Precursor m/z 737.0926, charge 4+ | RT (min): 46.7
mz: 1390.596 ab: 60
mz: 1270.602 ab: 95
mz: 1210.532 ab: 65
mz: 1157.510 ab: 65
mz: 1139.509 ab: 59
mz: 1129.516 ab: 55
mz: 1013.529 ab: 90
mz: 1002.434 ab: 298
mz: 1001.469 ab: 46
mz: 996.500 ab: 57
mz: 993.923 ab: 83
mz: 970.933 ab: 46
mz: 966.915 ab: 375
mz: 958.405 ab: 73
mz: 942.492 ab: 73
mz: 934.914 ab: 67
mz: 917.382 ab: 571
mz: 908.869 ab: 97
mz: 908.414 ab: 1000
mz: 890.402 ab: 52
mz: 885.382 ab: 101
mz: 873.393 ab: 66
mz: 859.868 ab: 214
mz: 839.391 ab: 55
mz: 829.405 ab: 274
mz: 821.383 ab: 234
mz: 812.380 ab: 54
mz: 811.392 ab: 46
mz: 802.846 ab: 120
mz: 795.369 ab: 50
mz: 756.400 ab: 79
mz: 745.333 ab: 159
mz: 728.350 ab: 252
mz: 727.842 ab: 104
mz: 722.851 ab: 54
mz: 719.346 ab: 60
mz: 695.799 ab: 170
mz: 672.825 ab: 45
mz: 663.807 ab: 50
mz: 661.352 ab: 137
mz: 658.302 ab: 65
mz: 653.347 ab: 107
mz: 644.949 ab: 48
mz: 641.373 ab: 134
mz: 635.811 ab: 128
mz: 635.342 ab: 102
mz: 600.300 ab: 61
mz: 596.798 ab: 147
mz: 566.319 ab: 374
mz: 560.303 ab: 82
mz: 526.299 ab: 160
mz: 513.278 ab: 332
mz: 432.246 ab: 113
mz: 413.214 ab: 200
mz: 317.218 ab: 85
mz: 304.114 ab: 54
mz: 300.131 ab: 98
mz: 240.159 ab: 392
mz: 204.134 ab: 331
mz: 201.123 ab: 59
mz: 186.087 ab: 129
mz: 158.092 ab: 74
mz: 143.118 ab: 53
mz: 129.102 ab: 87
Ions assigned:
- 917.38: y16²⁺
- 966.92: y17²⁺
- 513.28: y5
- 1002.43: y18²⁺
- 829.41: b8
- 859.87: y15²⁺
- 413.21: b4
- 695.80: y12²⁺
- 526.30: b5
- 745.33: y13²⁺
- 641.37: y6
- 186.09: b2
- 802.85: y14²⁺
- 885.38: y16-CH4SO²⁺
- 300.13: b3
- 908.87: y16-NH3²⁺
- 1013.53: b10
- 993.92: y18-NH3²⁺
- 756.40: y7
- 158.09: a2
- 942.49: b9
- 958.41: y17-NH3²⁺
- 934.91: y17-CH4SO²⁺
- 1210.53: y22²⁺
- 1390.60: y12
- 201.12: internal IS
- 996.50: b10-NH3
- 1129.52: y10
- 812.38: b8-NH3
- 304.11: internal STD
- 644.95: y17³⁺
- 811.39: b8-H2O
Assignment: NANLISTDIAVDNDVNM[Oxidation]EEDDKPGPSR (confident, 99%)
Mods: oxidation on M17; Mass error: +1.9 ppm; Backbone bonds with an ion: 16 of 26; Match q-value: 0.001; Protein match: Condensin complex subunit capg-1 (capg-1, G5EFJ4); Taxon: Caenorhabditis elegans; Observed mass: 2944.341 Da; Residues the ladder does not order: N1-A2, S6-D8, N16-M17, E18-D20, P23-R27

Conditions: The origin of the sample is Caenorhabditis elegans. Conditions of this sample: treatment: BS3 cross-linking; dose: 0.5 mM BS3; extract: in-gel trypsin digest of cross-linked bands. The digest was prepared with trypsin. Spectra from Orbitrap Ascend.